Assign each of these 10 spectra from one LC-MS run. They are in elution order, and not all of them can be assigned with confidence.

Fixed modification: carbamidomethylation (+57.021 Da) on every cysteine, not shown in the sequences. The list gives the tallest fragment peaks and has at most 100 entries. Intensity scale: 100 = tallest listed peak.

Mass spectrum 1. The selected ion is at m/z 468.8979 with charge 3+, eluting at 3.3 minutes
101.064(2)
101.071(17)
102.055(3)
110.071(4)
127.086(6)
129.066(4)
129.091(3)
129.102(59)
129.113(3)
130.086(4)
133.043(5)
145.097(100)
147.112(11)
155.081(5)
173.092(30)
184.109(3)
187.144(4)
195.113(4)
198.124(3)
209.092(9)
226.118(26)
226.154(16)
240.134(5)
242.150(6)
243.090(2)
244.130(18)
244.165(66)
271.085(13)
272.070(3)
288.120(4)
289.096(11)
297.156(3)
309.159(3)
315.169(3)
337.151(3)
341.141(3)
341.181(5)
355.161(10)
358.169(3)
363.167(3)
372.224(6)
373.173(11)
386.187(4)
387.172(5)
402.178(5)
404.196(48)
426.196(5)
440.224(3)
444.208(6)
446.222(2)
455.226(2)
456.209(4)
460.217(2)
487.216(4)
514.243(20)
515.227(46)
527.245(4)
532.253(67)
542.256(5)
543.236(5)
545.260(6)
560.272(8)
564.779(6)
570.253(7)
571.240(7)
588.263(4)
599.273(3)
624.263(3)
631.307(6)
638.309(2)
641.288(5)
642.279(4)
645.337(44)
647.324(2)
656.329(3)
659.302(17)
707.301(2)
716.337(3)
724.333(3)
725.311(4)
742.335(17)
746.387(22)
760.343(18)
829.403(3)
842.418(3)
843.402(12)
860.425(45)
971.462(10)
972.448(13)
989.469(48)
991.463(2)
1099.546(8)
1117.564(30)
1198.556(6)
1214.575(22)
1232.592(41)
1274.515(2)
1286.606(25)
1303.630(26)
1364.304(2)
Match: TADKENTLQCPK [99%]
Bond coverage: 11 of 11
Annotated peaks:
147.112 y1
244.165 y2
404.196 y3
532.253 y4
645.337 y5
746.387 y6
860.425 y7
989.469 y8
1117.564 y9
1232.592 y10
1303.630 y11
173.092 b2
288.120 b3
545.260 b5
659.302 b6
760.343 b7
129.102 y1-18
130.086 y1-17
226.154 y2-18
386.187 y3-18
387.172 y3-17
514.243 y4-18
515.227 y4-17
842.418 y7-18
843.402 y7-17
971.462 y8-18
972.448 y8-17
1099.546 y9-18
1214.575 y10-18
1286.606 y11-17
155.081 b2-18
527.245 b5-18
641.288 b6-18
742.335 b7-18
145.097 a2
631.307 a6
242.150 LQ internal
244.130 DK internal
289.096 QC internal
355.161 DKE-18 internal
373.173 DKE internal
402.178 LQC internal
444.208 ADKE internal
487.216 DKEN internal
101.071 imm. Q
102.055 imm. E
133.043 imm. C(cam)

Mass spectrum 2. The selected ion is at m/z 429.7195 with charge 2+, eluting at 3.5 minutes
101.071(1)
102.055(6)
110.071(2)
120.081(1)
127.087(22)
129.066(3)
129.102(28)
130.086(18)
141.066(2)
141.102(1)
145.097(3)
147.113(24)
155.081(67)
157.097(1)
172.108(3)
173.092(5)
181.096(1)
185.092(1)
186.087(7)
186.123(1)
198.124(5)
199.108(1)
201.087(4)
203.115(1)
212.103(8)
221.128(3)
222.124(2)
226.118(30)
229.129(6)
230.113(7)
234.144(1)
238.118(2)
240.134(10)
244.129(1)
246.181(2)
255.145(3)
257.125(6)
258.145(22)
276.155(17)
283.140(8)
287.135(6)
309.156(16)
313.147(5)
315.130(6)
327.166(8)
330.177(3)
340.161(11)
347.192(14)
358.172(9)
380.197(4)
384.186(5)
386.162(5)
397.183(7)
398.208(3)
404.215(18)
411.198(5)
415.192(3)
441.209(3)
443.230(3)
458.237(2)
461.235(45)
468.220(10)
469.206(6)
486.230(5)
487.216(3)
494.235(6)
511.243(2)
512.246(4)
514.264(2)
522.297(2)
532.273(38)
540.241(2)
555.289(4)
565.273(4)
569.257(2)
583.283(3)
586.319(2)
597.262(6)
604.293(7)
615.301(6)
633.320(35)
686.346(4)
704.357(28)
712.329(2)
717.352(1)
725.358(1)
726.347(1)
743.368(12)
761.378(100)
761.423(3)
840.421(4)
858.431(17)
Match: PTQNAAEK [90%]; QPGGDKEK [5%]
More than one sequence is compatible with the scan.
Bond coverage: 7 of 7
Annotated peaks (best match):
147.113 y1
276.155 y2
347.192 y3
532.273 y5
761.378 y7
199.108 b2
327.166 b3
441.209 b4
512.246 b5
583.283 b6
712.329 b7
129.102 y1-18
130.086 y1-17
258.145 y2-18
514.264 y5-18
743.368 y7-18
181.096 b2-18
309.156 b3-18
494.235 b5-18
565.273 b6-18
555.289 a6
858.431 precursor
257.125 NAA internal
415.192 TQNA internal
101.071 imm. Q
102.055 imm. E

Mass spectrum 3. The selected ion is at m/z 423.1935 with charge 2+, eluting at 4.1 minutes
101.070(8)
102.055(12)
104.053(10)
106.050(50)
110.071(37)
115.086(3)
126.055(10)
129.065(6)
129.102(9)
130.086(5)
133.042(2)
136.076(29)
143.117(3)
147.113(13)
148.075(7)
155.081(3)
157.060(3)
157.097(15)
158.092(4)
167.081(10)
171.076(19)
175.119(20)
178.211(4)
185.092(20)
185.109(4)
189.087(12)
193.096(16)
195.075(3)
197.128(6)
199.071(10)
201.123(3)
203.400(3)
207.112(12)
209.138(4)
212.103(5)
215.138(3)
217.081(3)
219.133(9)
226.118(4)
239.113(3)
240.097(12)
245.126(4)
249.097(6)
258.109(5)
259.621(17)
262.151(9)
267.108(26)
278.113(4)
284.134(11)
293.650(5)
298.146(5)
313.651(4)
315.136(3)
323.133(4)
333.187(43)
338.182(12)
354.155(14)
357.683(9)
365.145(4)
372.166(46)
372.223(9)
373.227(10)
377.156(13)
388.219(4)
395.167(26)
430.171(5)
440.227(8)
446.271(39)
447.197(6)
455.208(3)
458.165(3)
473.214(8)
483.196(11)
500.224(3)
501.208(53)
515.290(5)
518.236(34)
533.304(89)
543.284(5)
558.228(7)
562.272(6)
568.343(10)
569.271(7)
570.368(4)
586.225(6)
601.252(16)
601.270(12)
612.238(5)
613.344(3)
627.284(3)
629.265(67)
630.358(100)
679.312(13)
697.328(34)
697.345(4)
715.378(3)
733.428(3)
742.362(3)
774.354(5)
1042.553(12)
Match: no reliable match

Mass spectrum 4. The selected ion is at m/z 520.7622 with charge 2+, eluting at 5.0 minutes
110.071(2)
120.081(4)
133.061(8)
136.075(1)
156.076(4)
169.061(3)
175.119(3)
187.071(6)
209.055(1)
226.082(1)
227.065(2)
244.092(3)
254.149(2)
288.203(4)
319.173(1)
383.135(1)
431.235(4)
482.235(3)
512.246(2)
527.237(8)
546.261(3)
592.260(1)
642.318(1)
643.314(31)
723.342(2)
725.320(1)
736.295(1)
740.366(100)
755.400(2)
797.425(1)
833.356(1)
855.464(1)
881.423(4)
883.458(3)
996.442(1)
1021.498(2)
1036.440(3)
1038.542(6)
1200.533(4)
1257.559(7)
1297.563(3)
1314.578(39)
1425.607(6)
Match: EGIPPDQQR selected as M+1 [90%]
Bond coverage: 6 of 8
Annotated peaks:
175.119 y1
431.235 y3
546.261 y4
643.314 y5
740.366 y6
187.071 b2
723.342 y6-17
169.061 b2-18
244.092 DQ internal

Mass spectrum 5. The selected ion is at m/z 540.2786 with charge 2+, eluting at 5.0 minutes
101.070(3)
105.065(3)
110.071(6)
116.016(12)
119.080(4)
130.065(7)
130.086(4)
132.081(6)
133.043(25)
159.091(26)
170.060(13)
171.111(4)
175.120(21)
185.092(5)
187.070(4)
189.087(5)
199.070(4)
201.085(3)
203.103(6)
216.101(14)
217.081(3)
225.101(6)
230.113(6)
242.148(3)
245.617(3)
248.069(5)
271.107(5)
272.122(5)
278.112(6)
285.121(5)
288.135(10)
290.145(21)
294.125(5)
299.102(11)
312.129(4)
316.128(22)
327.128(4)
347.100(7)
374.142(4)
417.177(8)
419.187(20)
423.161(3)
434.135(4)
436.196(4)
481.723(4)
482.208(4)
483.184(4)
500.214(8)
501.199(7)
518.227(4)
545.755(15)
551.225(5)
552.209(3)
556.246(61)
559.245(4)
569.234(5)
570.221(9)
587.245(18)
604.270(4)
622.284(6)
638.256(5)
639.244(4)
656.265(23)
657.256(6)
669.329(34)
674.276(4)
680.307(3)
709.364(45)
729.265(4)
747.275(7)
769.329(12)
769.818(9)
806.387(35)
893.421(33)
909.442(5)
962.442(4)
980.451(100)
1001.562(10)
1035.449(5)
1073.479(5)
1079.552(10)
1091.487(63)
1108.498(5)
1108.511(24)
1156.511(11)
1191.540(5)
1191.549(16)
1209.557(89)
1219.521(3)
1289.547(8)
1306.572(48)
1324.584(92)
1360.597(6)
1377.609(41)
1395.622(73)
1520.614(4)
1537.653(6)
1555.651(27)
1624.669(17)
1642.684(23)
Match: not identified

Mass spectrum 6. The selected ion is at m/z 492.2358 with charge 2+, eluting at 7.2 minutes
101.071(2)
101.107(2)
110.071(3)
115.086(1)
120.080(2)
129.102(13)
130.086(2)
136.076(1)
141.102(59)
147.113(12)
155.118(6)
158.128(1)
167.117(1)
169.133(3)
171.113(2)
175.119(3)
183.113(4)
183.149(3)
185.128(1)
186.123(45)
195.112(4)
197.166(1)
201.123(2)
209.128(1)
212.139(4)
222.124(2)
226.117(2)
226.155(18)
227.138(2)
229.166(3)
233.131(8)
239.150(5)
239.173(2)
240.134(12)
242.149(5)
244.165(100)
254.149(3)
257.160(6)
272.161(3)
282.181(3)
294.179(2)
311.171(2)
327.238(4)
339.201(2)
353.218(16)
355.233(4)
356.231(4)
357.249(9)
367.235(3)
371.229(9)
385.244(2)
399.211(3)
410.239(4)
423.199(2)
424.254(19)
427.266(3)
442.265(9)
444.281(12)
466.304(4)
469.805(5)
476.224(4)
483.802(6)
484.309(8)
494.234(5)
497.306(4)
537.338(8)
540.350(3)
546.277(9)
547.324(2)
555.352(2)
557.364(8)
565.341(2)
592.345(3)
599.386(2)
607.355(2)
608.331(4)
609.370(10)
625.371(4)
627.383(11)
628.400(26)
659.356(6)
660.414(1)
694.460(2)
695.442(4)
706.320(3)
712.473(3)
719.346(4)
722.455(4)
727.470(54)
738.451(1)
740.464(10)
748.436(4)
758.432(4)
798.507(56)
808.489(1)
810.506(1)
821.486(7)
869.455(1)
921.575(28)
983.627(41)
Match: not identified

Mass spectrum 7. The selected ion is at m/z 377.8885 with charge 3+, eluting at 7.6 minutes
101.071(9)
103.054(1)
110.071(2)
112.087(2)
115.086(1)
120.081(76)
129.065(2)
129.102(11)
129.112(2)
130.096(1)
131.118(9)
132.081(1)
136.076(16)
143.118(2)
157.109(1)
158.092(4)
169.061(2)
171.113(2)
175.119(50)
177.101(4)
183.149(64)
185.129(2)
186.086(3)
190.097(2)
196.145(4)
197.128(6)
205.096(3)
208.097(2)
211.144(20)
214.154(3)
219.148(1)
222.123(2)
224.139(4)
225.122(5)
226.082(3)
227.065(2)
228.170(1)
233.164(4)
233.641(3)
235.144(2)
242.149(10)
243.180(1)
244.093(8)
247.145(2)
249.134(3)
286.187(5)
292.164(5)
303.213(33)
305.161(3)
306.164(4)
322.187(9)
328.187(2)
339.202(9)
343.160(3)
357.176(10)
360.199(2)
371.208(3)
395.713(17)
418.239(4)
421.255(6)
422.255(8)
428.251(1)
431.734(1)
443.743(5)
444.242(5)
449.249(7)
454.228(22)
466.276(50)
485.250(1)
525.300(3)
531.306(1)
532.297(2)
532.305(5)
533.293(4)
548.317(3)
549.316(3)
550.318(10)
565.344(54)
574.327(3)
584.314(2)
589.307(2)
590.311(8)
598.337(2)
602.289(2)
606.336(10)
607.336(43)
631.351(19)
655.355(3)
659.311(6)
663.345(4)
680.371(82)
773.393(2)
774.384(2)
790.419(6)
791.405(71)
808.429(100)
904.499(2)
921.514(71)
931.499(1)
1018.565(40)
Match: no reliable match

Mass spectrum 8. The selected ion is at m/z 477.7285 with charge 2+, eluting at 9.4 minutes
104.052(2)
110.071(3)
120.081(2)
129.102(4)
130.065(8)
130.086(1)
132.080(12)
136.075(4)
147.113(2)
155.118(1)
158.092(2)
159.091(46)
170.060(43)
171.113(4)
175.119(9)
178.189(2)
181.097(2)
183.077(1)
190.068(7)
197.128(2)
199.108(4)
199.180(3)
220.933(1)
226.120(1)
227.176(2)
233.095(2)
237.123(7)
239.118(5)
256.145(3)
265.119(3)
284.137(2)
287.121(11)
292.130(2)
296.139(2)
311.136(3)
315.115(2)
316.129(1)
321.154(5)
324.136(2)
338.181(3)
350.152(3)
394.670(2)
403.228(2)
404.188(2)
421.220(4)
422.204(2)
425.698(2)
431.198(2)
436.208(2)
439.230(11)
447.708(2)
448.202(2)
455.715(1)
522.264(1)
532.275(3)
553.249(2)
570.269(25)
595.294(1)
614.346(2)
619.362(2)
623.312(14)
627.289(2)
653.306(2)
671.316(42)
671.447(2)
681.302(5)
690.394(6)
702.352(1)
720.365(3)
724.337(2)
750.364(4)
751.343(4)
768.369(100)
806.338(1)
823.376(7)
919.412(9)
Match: WPTMTYR [99%]
Bond coverage: 6 of 6
Annotated peaks:
175.119 y1
338.181 y2
439.230 y3
570.269 y4
671.316 y5
768.369 y6
284.137 b2
158.092 y1-17
321.154 y2-17
421.220 y3-18
422.204 y3-17
653.306 y5-18
750.364 y6-18
751.343 y6-17
256.145 a2
171.113 PT-28 internal
181.097 PT-18 internal
199.108 PT internal
233.095 TM internal
237.123 TY-28 internal
265.119 TY internal
104.052 imm. M
136.075 imm. Y
159.091 imm. W

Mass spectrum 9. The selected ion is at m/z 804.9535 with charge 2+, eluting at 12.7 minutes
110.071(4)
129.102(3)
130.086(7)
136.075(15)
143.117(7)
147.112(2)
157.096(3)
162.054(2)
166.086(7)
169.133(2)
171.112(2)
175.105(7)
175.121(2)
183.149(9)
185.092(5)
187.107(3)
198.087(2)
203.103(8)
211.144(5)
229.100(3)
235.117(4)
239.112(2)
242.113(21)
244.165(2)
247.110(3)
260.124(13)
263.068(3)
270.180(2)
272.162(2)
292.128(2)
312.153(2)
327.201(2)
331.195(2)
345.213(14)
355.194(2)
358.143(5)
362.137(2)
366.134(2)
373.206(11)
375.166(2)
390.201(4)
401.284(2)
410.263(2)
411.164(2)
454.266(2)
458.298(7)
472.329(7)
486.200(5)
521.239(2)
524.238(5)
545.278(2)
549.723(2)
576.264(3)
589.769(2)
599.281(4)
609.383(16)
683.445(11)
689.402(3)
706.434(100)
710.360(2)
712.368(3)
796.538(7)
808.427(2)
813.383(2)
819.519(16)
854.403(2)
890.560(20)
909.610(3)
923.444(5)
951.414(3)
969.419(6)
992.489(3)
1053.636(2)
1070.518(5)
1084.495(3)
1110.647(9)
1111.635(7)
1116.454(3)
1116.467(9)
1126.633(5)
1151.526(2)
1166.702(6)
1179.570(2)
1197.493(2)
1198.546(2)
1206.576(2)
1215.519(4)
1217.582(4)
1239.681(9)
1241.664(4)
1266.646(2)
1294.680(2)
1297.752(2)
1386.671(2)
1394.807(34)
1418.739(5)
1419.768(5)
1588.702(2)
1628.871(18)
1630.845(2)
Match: DVPMEQILPKPLTK [85%]; DVPMEQILPKLPTK [5%]
Two adjacent residues could be the other way round.
Bond coverage: 8 of 13
Annotated peaks (best match):
147.112 y1
458.298 y4
683.445 y6
796.538 y7
909.610 y8
1166.702 y10
1297.752 y11
1394.807 y12
312.153 b3
813.383 b7
129.102 y1-18
130.086 y1-17
689.402 y12-17^2
187.107 a2

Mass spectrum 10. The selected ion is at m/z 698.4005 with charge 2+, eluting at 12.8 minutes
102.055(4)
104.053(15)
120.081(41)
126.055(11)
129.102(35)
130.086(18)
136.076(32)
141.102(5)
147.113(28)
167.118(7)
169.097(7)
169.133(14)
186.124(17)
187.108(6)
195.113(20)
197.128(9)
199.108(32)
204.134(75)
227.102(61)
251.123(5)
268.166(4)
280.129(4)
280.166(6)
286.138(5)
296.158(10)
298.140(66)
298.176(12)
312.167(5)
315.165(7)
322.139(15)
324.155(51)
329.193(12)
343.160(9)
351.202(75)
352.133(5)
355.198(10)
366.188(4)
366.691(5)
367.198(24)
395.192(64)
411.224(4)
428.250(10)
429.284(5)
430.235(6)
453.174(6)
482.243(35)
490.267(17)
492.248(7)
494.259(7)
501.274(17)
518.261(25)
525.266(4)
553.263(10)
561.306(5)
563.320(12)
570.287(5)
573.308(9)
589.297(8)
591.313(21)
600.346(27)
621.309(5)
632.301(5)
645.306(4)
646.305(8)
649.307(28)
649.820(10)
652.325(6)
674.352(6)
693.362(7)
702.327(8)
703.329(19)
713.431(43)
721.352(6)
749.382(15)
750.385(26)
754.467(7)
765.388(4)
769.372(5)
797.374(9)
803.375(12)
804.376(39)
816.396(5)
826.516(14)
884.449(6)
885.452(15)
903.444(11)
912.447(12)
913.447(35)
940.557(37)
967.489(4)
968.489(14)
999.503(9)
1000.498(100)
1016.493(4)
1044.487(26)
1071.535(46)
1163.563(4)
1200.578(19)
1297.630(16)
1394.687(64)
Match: no peptide assigned

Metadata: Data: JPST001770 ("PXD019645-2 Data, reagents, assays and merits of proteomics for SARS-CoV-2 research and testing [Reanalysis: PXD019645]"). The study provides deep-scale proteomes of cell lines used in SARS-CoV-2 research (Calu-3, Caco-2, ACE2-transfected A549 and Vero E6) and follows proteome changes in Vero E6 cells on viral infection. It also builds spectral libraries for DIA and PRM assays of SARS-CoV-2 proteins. The protein sample was treated with trypsin for digestion. These spectra were measured on Orbitrap Fusion Lumos.